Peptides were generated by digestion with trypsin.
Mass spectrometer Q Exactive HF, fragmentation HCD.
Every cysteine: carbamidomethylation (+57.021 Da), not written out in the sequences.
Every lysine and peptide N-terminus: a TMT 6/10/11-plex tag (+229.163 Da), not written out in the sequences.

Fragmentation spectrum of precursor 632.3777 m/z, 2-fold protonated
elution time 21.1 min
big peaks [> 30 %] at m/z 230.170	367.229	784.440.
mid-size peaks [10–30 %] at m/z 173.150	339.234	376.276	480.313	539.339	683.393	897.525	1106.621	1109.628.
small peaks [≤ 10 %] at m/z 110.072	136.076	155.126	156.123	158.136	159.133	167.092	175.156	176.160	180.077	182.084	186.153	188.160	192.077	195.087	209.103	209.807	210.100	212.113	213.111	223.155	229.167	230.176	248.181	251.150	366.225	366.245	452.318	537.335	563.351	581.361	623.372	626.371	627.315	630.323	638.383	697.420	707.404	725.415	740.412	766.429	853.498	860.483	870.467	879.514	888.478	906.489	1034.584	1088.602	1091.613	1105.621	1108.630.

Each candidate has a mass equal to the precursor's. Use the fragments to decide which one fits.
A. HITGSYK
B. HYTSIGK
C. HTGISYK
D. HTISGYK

A fits best.

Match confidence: 99%
Annotation:
immonium H 110.072
immonium Y 136.076
cleaved tag 230.170
a1 339.234
b1 367.229
y1 376.276
a2 452.318
b2 480.313
y2 539.339
b3-H2O 563.351
b3 581.361
precursor-H2O++ 623.372
y3 626.371
b4 638.383
y4 683.393
a5 697.420
b5-H2O 707.404
b5 725.415
y5-H2O 766.429
y5 784.440
a6 860.483
b6-H2O 870.467
y6-H2O 879.514
b6 888.478
y6 897.525